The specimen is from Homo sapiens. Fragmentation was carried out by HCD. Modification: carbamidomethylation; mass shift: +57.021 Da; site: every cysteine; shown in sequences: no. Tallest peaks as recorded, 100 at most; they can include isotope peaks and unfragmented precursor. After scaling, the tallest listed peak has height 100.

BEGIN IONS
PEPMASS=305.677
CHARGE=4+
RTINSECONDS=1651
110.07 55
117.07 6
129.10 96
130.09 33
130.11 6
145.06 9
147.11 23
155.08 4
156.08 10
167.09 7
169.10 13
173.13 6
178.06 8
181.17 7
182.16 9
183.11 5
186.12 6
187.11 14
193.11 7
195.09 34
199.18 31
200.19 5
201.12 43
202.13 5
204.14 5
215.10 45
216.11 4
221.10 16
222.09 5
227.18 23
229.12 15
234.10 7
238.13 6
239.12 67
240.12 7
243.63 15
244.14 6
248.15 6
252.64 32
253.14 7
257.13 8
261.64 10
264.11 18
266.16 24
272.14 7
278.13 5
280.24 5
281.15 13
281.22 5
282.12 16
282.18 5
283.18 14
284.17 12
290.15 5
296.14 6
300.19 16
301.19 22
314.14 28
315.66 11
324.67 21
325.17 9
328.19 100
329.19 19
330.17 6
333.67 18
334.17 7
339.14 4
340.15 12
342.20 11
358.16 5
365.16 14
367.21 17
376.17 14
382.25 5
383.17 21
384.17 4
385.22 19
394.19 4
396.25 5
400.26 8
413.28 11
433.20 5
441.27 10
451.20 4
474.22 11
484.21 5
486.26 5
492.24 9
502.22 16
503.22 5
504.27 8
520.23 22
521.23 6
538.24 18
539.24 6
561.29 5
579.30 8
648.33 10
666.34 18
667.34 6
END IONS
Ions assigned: 147.11 (y1 +K), 284.17 (y2 +H), 385.22 (y3 +T), 261.64 (y4 2+ +H), 579.30 (y5 +G), 290.15 (y5 2+), 666.34 (y6 +S), 333.67 (y6 2+), 215.10 (b2 +VD), 328.19 (b3 +I), 441.27 (b4 +L), 129.10 (y1-H2O), 130.09 (y1-NH3), 266.16 (y2-H2O), 367.21 (y3-H2O), 504.27 (y4-H2O), 252.64 (y4-H2O 2+), 561.29 (y5-H2O), 281.15 (y5-H2O 2+), 648.33 (y6-H2O), 324.67 (y6-H2O 2+), 187.11 (a2), 300.19 (a3), 413.28 (a4), 264.11 (internal SGH-H2O), 278.13 (internal GHT-H2O), 282.12 (internal SGH), 296.14 (internal GHT), 342.20 (internal DIL), 358.16 (internal HTH-H2O), 376.17 (internal HTH), 383.17 (internal SGHT), 433.20 (internal GHTH), 110.07 (Imm-H), 130.11 (y1-H2O 13C), 216.11 (b2 13C), 253.14 (y4-H2O 2+ 13C), 325.17 (y6-H2O 2+ 13C), 329.19 (b3 13C), 334.17 (y6 2+ 13C), 384.17 (internal SGHT 13C), 667.34 (y6 13C)
Potential peptides:
- VDILISGHTHK, 99%
Modified residues: none
Share of listed intensity explained: 54%
Precursor neutral mass: 1218.679 Da
Order not shown by the fragments: V1-D2